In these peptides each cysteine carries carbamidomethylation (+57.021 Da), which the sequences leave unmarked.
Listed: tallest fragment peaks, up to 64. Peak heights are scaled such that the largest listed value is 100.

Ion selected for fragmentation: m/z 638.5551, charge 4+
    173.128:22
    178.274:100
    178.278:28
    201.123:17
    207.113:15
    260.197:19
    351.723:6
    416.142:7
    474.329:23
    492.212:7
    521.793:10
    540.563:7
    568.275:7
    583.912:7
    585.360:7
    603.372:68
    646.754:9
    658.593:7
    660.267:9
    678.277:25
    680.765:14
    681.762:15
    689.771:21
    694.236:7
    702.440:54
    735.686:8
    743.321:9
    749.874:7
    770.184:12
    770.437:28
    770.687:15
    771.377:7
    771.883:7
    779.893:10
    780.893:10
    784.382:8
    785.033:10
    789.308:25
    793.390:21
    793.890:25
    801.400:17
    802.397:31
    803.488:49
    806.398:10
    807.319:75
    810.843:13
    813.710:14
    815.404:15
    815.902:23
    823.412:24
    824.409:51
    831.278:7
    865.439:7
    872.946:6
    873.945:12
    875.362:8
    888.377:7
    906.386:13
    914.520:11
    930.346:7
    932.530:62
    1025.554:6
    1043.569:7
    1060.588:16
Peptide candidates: {"ISM(+15.99)GSGEEVSFESLQETVETLLK, carrying a sodium ion in place of a proton (+21.982 Da) at an undetermined site": 0.90}
Protein match: Mitochondrial morphogenesis protein SLD7 (SLD7, Q08457)
Location: 230-252
Measured neutral mass: 2550.191 Da
Explained peaks: 173.128 a2, 201.123 b2, 260.197 y2, 351.723 y6^2+, 474.329 y4, 492.212 b5, 521.793 y9-H2O^2+, 585.360 y5-H2O, 603.372 y5, 660.267 b7-H2O, 678.277 b7, 702.440 y6, 743.321 b8-CH4SO, 789.308 b8-H2O, 803.488 y7, 807.319 b8, 823.412 y14^2+, 872.946 y15^2+, 888.377 b9-H2O, 906.386 b9, 914.520 y8-H2O, 932.530 y8, 1043.569 y9-NH3, 1060.588 y9

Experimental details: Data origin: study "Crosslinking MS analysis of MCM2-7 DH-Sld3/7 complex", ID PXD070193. The biological material was derived from Saccharomyces cerevisiae. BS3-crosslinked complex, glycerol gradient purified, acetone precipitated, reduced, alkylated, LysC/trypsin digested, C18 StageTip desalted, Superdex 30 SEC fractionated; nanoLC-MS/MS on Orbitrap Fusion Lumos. Conditions of this sample: run type: fraction series; material: purified MCM2-7 double hexamer-Sld3/Sld7 protein complex; treatment: BS3 crosslinking; dose: 5 mM BS3; extract: tryptic peptides, size exclusion enriched crosslinked peptides; fraction: SEC fraction 6. The peptides come from proteins digested with trypsin. Instrument: Orbitrap Fusion Lumos.